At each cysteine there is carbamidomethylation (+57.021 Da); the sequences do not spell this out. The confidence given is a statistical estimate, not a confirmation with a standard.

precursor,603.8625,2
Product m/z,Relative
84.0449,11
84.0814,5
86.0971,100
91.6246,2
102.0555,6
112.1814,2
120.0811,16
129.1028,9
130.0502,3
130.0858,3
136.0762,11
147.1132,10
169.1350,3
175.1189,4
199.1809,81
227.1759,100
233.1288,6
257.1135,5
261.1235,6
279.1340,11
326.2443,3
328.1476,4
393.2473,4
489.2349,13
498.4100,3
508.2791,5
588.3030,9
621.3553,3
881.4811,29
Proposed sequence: LLVPYLDVFK (prob. 0.99)
PTMs: none | Precursor error: +3.7 ppm | Species: Sordaria macrospora | Measured neutral mass: 1205.710 Da | Residues whose order the peaks leave open: P4-Y5, V8-F9
Fragment ions: [(84.0814, "imm(K-NH3)"), (86.0971, "imm(L/I)"), (120.0811, "imm(F)"), (129.1028, "y1-H2O"), (130.0858, "y1-NH3"), (136.0762, "imm(Y)"), (147.1132, "y1"), (199.1809, "a2"), (227.1759, "b2"), (233.1288, "internal PY-CO"), (261.1235, "internal PY"), (326.2443, "b3"), (393.2473, "y3"), (489.2349, "internal PYLD"), (508.2791, "y4"), (588.3030, "internal PYLDV"), (621.3553, "y5"), (881.4811, "y7")]

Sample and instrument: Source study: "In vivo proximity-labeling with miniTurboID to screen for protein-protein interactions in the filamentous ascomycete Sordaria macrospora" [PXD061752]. This sample is of Sordaria macrospora origin. Proteins were cut into peptides with trypsin. The instrument in this experiment was Q Exactive HF. Fragments with a clear isotope pattern were recalculated as singly charged ions.